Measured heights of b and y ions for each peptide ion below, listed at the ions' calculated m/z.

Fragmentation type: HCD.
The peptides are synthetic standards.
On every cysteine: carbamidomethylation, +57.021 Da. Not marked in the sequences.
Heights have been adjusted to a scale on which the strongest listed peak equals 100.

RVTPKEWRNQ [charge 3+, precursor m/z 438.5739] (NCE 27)
> 147.076[32] [y(1)]
> 256.177[9] [b(2)]
> 291.690[11] [b(5) 2+]
> 356.211[39] [b(6) 2+]
> 357.224[99] [b(3)]
> 366.675[5] [y(5) 2+]
> 417.220[17] [y(3)]
> 449.251[3] [b(7) 2+]
> 454.277[4] [b(4)]
> 479.249[8] [y(7) 2+]
> 527.301[9] [b(8) 2+]
> 582.372[36] [b(5)]
> 584.323[36] [b(9) 2+]
> 603.300[84] [y(4)]
> 711.415[7] [b(6)]
> 732.342[100] [y(5)]
> 860.437[9] [y(6)]
> 957.490[4] [y(7)]

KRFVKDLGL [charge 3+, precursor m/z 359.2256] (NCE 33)
> 132.102[100] [y(1)]
> 143.105[3] [b(2) 2+]
> 189.123[35] [y(2)]
> 285.203[8] [b(2)]
> 330.221[9] [b(5) 2+]
> 387.735[11] [b(6) 2+]
> 432.272[7] [b(3)]
> 472.787[7] [b(8) 2+]
> 474.287[5] [y(8) 2+]
> 531.340[65] [b(4)]
> 545.329[8] [y(5)]
> 659.435[14] [b(5)]
> 774.462[18] [b(6)]

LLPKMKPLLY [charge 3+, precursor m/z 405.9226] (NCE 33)
> 182.081[100] [y(1)]
> 227.175[21] [b(2)]
> 295.165[21] [y(2)]
> 324.228[24] [b(3)]
> 404.759[42] [b(7) 2+]
> 408.249[2] [y(3)]
> 446.770[5] [y(7) 2+]
> 452.323[20] [b(4)]
> 461.301[2] [b(8) 2+]
> 495.296[20] [y(8) 2+]
> 505.302[20] [y(4)]
> 583.364[11] [b(5)]
> 633.397[7] [y(5)]
> 711.459[24] [b(6)]
> 764.438[14] [y(6)]
> 808.511[90] [b(7)]
> 892.532[14] [y(7)]
> 921.595[3] [b(8)]

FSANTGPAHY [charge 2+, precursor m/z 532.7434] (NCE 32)
> 182.081[6] [y(1)]
> 235.108[69] [b(2)]
> 272.629[1] [y(5) 2+]
> 319.140[86] [y(2)]
> 323.153[2] [y(6) 2+]
> 380.175[2] [y(7) 2+]
> 390.177[7] [y(3)]
> 420.188[7] [b(4)]
> 459.209[2] [y(9) 2+]
> 487.230[54] [y(4)]
> 521.235[4] [b(5)]
> 544.251[100] [y(5)]
> 578.257[12] [b(6)]
> 645.299[75] [y(6)]
> 759.342[67] [y(7)]
> 830.379[98] [y(8)]
> 917.411[75] [y(9)]

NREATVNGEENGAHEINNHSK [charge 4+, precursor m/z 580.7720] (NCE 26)
> 147.113[2] [y(1)]
> 234.145[4] [y(2)]
> 271.151[3] [b(2)]
> 286.643[11] [b(5) 2+]
> 336.177[3] [b(6) 2+]
> 356.690[2] [y(6) 2+]
> 393.199[5] [b(7) 2+]
> 400.194[6] [b(3)]
> 407.530[2] [y(11) 3+]
> 421.709[6] [b(8) 2+]
> 450.545[2] [y(12) 3+]
> 471.231[19] [b(4)]
> 489.741[3] [y(8) 2+]
> 493.559[2] [y(13) 3+]
> 512.566[3] [y(14) 3+]
> 525.260[2] [y(9) 2+]
> 550.580[12] [y(15) 3+]
> 553.771[12] [y(10) 2+]
> 572.279[100] [b(5)]
> 599.290[5] [y(5)]
> 610.792[26] [y(11) 2+]
> 671.347[52] [b(6)]
> 675.313[59] [y(12) 2+]
> 712.374[3] [y(6)]
> 739.835[15] [y(13) 2+]
> 740.332[14] [b(14) 2+]
> 768.345[67] [y(14) 2+]
> 785.390[8] [b(7)]
> 825.367[97] [y(15) 2+]
> 841.416[3] [y(7)]
> 842.411[7] [b(8)]
> 874.901[5] [y(16) 2+]
> 971.454[2] [b(9)]
> 978.475[4] [y(8)]
> 1106.534[1] [y(10)]
> 1220.577[1] [y(11)]

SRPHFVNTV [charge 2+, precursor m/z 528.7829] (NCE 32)
> 110.071[1] [immonium H]
> 118.086[6] [y(1)]
> 219.134[30] [y(2)]
> 239.630[17] [b(4) 2+]
> 244.140[23] [b(2)]
> 313.164[82] [b(5) 2+]
> 333.177[6] [y(3)]
> 341.193[2] [b(3)]
> 362.698[40] [b(6) 2+]
> 419.720[91] [b(7) 2+]
> 470.243[21] [b(8) 2+]
> 478.252[100] [b(4)]
> 625.320[61] [b(5)]
> 724.389[61] [b(6)]
> 813.425[5] [y(7)]
> 838.432[45] [b(7)]
> 939.480[4] [b(8)]

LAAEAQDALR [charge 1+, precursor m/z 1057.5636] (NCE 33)
> 175.119[56] [y(1)]
> 185.128[10] [b(2)]
> 256.166[9] [b(3)]
> 288.203[7] [y(2)]
> 359.240[100] [y(3)]
> 385.208[13] [b(4)]
> 456.245[10] [b(5)]
> 474.267[8] [y(4)]
> 584.304[4] [b(6)]
> 602.326[3] [y(5)]
> 673.363[40] [y(6)]
> 699.331[12] [b(7)]
> 770.368[7] [b(8)]
> 802.405[3] [y(7)]
> 873.442[4] [y(8)]
> 883.452[3] [b(9)]
> 944.480[3] [y(9)]

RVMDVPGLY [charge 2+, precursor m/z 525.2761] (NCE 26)
> 182.081[54] [y(1)]
> 295.165[10] [y(2)]
> 349.686[4] [b(6) 2+]
> 352.187[1] [y(3)]
> 378.197[10] [b(7) 2+]
> 434.739[3] [b(8) 2+]
> 449.239[39] [y(4)]
> 502.244[18] [b(4)]
> 601.313[72] [b(5)]
> 755.387[100] [b(7)]
> 868.471[81] [b(8)]

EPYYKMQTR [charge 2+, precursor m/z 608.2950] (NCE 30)
> 175.119[21] [y(1)]
> 227.103[4] [b(2)]
> 276.167[16] [y(2)]
> 332.184[14] [y(5) 2+]
> 390.166[6] [b(3)]
> 404.225[30] [y(3)]
> 413.716[24] [y(6) 2+]
> 495.247[45] [y(7) 2+]
> 535.266[100] [y(4)]
> 543.774[72] [y(8) 2+]
> 663.361[96] [y(5)]
> 826.424[60] [y(6)]
> 989.487[37] [y(7)]

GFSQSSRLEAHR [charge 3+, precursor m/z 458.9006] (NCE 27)
> 175.119[3] [y(1)]
> 205.097[9] [b(2)]
> 292.129[1] [b(3)]
> 383.215[2] [y(3)]
> 434.741[5] [y(7) 2+]
> 478.257[23] [y(8) 2+]
> 542.286[16] [y(9) 2+]
> 585.802[100] [y(10) 2+]

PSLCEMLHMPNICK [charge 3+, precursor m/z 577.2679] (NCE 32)
> 147.113[16] [y(1)]
> 185.092[22] [b(2)]
> 298.176[5] [b(3)]
> 307.143[44] [y(2)]
> 316.165[4] [y(5) 2+]
> 420.228[9] [y(3)]
> 450.215[14] [y(7) 2+]
> 458.207[6] [b(4)]
> 484.720[40] [b(8) 2+]
> 506.757[1] [y(8) 2+]
> 534.270[5] [y(4)]
> 550.240[11] [b(9) 2+]
> 572.277[6] [y(9) 2+]
> 587.249[13] [b(5)]
> 631.323[100] [y(5)]
> 636.799[5] [y(10) 2+]
> 655.788[22] [b(11) 2+]
> 712.330[2] [b(12) 2+]
> 716.814[25] [y(11) 2+]
> 718.290[15] [b(6)]
> 762.364[40] [y(6)]
> 773.356[26] [y(12) 2+]
> 816.872[48] [y(13) 2+]
> 831.374[22] [b(7)]
> 899.423[31] [y(7)]
> 968.433[8] [b(8)]
> 1012.507[10] [y(8)]
> 1099.473[8] [b(9)]
> 1143.547[7] [y(9)]
> 1272.590[4] [y(10)]
> 1310.569[1] [b(11)]

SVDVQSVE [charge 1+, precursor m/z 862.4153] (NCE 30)
> 148.060[11] [y(1)]
> 187.108[42] [b(2)]
> 247.129[6] [y(2)]
> 302.135[100] [b(3)]
> 334.161[3] [y(3)]
> 401.203[36] [b(4)]
> 462.219[12] [y(4)]
> 529.262[10] [b(5)]
> 616.294[13] [b(6)]

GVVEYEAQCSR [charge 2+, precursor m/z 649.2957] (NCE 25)
> 157.097[27] [b(2)]
> 175.119[5] [y(1)]
> 256.166[46] [b(3)]
> 262.151[11] [y(2)]
> 385.208[27] [b(4)]
> 422.182[27] [y(3)]
> 457.195[15] [y(7) 2+]
> 521.717[7] [y(8) 2+]
> 548.271[10] [b(5)]
> 550.240[35] [y(4)]
> 571.251[30] [y(9) 2+]
> 621.277[67] [y(5)]
> 677.314[7] [b(6)]
> 748.351[5] [b(7)]
> 750.320[73] [y(6)]
> 876.410[3] [b(8)]
> 913.383[100] [y(7)]
> 1036.440[1] [b(9)]
> 1042.426[72] [y(8)]
> 1123.472[1] [b(10)]
> 1141.494[20] [y(9)]